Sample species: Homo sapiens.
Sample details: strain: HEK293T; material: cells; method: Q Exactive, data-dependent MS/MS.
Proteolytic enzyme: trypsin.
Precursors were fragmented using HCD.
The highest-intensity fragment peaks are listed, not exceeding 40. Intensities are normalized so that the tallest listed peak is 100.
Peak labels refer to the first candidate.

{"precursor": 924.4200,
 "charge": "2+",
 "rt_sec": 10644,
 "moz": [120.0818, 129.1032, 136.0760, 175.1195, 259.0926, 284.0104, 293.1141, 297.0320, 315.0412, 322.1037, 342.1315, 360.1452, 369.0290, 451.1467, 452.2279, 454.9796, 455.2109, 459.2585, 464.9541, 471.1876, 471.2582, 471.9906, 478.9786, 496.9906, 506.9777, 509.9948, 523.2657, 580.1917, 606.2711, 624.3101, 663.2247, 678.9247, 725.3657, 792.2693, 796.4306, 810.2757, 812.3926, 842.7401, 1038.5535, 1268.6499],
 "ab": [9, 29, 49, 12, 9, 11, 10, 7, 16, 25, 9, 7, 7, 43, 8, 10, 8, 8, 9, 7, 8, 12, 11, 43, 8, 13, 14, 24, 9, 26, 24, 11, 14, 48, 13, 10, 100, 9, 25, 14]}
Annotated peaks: 175.1195 y1 | 452.2279 y3 | 523.2657 y4 | 624.3101 y5 | 725.3657 y6 | 812.3926 y7 | 1038.5535 y9 | 1268.6499 y11 | 322.1037 b2 | 451.1467 b3 | 580.1917 b4 | 810.2757 b6 | 663.2247 b5-H2O | 792.2693 b6-H2O | 259.0926 int EE | 293.1141 int YE | 136.0760 imm. Y
Putative IDs:
1. [Carbamyl]-DYEETELISTTANYR (secure)
Mods: carbamylation on the N-terminus | Chemical formula: C78H118N20O32 | Error: +1.8 ppm | Backbone bonds with an ion: 10 of 14 | Protein match: Protein Red (IK, Q13123) | Residues: 113-127 | Protein's organism: Homo sapiens | Observed mass: 1846.825 Da